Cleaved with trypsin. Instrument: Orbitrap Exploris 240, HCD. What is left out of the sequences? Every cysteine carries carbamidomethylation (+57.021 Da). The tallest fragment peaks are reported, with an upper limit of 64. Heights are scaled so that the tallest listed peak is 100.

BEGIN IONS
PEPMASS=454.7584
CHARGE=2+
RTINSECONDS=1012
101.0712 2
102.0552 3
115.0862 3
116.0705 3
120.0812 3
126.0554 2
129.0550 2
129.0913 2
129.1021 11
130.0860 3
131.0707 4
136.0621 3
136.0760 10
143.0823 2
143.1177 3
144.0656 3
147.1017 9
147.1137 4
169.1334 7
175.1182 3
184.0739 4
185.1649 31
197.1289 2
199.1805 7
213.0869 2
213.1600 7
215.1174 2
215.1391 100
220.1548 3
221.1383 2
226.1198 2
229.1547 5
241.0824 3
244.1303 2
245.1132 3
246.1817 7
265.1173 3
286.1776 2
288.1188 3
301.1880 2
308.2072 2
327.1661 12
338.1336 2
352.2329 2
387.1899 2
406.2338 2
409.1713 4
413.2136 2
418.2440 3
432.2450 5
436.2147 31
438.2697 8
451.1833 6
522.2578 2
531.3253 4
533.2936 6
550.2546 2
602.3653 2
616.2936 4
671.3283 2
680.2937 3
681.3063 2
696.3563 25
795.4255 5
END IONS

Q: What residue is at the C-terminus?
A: Lysine, i.e. K.

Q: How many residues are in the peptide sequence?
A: It contains 8 residues.

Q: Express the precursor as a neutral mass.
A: Result 907.502 Da; calc: (m/z − 1.00728) × 2.

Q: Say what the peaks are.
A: 147.1137 is y1 +K, 246.1817 is y2 +V, 432.2450 is y4 +GE, 533.2936 is y5 +T, 696.3563 is y6 +Y, 795.4255 is y7 +V, 213.1600 is b2 +LV, 129.1021 is y1-H2O, 130.0860 is y1-NH3, 229.1547 is y2-NH3, 185.1649 is a2, 288.1188 is internal TGE, 387.1899 is internal TGEV, 451.1833 is internal YTGE, 102.0552 is immonium E, 136.0760 is immonium Y

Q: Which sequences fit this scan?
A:
1) LVYTGEVK 99%

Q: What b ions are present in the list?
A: b2.

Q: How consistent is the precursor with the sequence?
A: The calculated m/z is 454.7580, so the error is +0.8 ppm.

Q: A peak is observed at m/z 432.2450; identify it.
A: That peak, m/z 432.2450, is y4: the last 4 residues (GEVK), charge 1+.